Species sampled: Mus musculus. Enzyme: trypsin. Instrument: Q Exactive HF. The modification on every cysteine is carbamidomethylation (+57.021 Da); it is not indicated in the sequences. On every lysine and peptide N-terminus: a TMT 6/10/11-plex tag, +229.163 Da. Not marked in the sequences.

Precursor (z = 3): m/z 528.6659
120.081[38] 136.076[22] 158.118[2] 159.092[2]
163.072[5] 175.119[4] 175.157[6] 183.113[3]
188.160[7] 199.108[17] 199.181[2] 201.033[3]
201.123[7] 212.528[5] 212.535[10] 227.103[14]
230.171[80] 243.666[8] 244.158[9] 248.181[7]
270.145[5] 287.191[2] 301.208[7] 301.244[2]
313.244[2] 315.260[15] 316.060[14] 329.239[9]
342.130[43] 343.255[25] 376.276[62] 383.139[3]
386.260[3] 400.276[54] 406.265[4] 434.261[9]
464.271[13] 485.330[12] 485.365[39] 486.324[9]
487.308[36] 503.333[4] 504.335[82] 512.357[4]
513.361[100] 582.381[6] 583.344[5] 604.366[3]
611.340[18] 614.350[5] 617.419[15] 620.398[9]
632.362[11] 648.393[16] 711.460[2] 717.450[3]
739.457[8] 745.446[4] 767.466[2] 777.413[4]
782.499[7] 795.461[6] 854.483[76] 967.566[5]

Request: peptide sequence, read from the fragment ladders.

The precursor at m/z 528.6659 with charge 3+ has a neutral mass of 1582.976 Da.

Stepping through the y ions from the C-terminus, beginning from water plus a proton (19.018):
y1 376.276: +357.258 = K(+229.16)
y2 504.335: +128.059 = Q
y3 617.419: +113.084 = L/I
Last y ion to MH+: 966.56 = residues left unassigned

b series, read from the N-terminus, beginning at a proton (1.007):
b1 343.255: +342.248 = L/I with the terminal +229.16
b2 400.276: +57.021 = G
b3 513.361: +113.085 = L/I
b5 739.457: +226.096 = a mass that would fit E + P
b6 854.483: +115.026 = D
b7 967.566: +113.083 = L/I
What is left from the last b ion to MH+ less water: 598.41 = residues left unassigned

Reading, N- to C-terminus: LGL{226.096}DLLQK (unresolved stretches are given as masses). L stands for leucine or isoleucine, which have the same mass.

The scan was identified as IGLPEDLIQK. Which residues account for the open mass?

PE weighs 226.095, for the gap of 226.096.
Total: 1582.970 Da calculated, 1582.976 Da from the precursor.

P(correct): 0.99
Fragment ions:
* 199.108 = internal PE-CO
* 227.103 = internal PE
* 230.171 = intact tag
* 244.158 = y2-NH3 2+
* 315.260 = a1
* 342.130 = internal PED
* 343.255 = b1
* 376.276 = y1
* 400.276 = b2
* 485.365 = a3
* 486.324 = y2-H2O
* 487.308 = y2-NH3
* 504.335 = y2
* 513.361 = b3
* 617.419 = y3
* 711.460 = a5
* 739.457 = b5
* 854.483 = b6
* 967.566 = b7